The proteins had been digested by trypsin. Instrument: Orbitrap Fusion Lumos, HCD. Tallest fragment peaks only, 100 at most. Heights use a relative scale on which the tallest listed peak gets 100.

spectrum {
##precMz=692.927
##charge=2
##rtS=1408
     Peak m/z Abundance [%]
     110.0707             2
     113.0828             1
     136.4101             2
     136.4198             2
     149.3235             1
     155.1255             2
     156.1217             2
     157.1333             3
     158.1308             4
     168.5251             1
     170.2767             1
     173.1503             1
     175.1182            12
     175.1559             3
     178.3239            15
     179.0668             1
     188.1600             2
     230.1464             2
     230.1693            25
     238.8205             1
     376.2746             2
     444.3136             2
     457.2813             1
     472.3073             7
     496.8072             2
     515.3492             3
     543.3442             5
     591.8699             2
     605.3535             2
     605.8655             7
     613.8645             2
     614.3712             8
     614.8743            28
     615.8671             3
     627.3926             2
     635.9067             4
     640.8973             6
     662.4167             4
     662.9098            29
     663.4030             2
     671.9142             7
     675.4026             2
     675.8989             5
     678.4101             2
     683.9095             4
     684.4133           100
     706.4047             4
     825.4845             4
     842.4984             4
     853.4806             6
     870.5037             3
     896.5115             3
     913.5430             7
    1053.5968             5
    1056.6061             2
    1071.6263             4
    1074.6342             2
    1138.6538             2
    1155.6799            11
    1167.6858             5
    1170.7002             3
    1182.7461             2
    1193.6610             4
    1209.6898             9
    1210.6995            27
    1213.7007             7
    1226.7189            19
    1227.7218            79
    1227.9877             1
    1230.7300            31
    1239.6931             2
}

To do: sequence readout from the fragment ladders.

The neutral mass is 1383.839 Da for the 2+ precursor at m/z 692.927.

y series from the C-terminal end, starting value H2O + H+ (19.018):
y1 175.1182: +156.1004 = R
y? 842.4984: +667.3802 = a gap of unknown composition
y? 913.5430: +71.0446 = A
The gap from the last y ion to the whole peptide (MH+) is 471.30, which corresponds to tentatively K(+229.16) + N, order unknown

We read the b series from the N-terminus, starting from a proton (1.007):
b2 472.3073: +471.3000 = tentatively K(+229.16) + N, order unknown
b3 543.3442: +71.0369 = A
b4 706.4047: +163.0605 = Y
b5 853.4806: +147.0759 = F
Final b -> MH+ less water: 513.36 = tentatively K(+229.16) + R, order unknown

b 853.4806 plus y 175.1182 differs from the neutral mass plus two protons by 357.26 = K(+229.16)

Putting the steps together: <gap 471.3000>AYFK(tmt)R. This is not a full sequence.

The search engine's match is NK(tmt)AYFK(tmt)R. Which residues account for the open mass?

The gap of 471.3000 is NK(tmt), calculated 471.301.
Its calculated mass is 1383.839 Da, and the precursor gives 1383.839.

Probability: 0.98
Fragment matches: 175.1182 -> y1; 230.1693 -> tag ion; 444.3136 -> a2; 457.2813 -> y5^2; 472.3073 -> b2; 515.3492 -> a3; 543.3442 -> b3; 605.8655 -> b6^2; 627.3926 -> y6-NH3^2; 635.9067 -> y6^2; 662.4167 -> y3-NH3; 678.4101 -> a4; 683.9095 -> precursor-H2O^2; 684.4133 -> precursor-NH3^2; 706.4047 -> b4; 825.4845 -> y4-NH3; 842.4984 -> y4; 853.4806 -> b5; 896.5115 -> y5-NH3; 913.5430 -> y5